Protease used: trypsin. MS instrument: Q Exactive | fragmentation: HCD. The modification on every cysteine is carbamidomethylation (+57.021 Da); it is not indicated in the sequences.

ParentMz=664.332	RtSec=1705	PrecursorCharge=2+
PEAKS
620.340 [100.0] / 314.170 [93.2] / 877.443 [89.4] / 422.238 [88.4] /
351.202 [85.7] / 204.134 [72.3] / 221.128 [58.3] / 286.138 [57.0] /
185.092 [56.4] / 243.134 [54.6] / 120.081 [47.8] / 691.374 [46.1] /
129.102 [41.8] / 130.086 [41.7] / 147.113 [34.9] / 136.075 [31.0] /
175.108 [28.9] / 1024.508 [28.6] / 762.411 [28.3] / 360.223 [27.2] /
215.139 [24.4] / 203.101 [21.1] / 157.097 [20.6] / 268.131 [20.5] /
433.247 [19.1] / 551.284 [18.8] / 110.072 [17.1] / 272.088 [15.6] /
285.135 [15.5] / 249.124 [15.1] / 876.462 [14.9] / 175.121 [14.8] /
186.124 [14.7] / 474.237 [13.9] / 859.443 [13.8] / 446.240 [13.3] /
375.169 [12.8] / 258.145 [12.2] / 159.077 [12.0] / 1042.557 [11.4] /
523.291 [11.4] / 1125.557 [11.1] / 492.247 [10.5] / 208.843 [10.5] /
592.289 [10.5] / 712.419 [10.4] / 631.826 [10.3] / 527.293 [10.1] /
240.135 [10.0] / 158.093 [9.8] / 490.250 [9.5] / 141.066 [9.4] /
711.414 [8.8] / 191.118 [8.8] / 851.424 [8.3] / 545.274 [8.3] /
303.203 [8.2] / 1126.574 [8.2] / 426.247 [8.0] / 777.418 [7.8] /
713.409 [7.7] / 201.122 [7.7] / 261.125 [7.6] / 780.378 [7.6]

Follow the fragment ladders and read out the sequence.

At charge 2+, a precursor m/z of 664.332 gives a neutral mass of 1326.649 Da.

In the y series, reading runs from the C-terminus and begins at water plus a proton (19.018):
y1 147.113: +128.095 = K
y ion 303.203: +156.090 = a gap that may be R, or G + V (this step gives no order)
y ion 360.223: +57.020 = G
y ion 523.291: +163.068 = Y
y ion 620.340: +97.049 = P
y ion 691.374: +71.034 = A
y ion 762.411: +71.037 = A
y ion 877.443: +115.032 = perhaps D
y ion 1024.508: +147.065 = F
y ion 1125.557: +101.049 = T
End of the y ladder to MH+: 202.10 = perhaps T + T

Reading, N- to C-terminus: <202.10>TF<115.032>AAPYG<156.090>K (unresolved stretches are given as masses).

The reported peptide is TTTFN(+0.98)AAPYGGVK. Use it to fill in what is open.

The gap of 202.10 is TT, calculated 202.095.
The gap of 115.032 is N(+0.98), calculated 115.027.
The gap of 156.090 is GV, calculated 156.090.
Peptide mass: 1326.646 Da (calculated).

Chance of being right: 0.95
Matched peaks: 120.081 -> imm F, 129.102 -> y1-H2O, 130.086 -> y1-NH3, 136.075 -> imm Y, 147.113 -> y1, 157.097 -> internal-GV, 175.108 -> a2, 185.092 -> b2-H2O, 203.101 -> b2, 221.128 -> internal-TF-CO, 240.135 -> internal-AAP, 249.124 -> internal-TF, 261.125 -> internal-PY, 286.138 -> b3-H2O, 303.203 -> y3, 360.223 -> y4, 375.169 -> internal-PYGG, 474.237 -> internal-PYGGV, 523.291 -> y5, 620.340 -> y6, 691.374 -> y7, 762.411 -> y8, 877.443 -> y9, 1024.508 -> y10, 1125.557 -> y11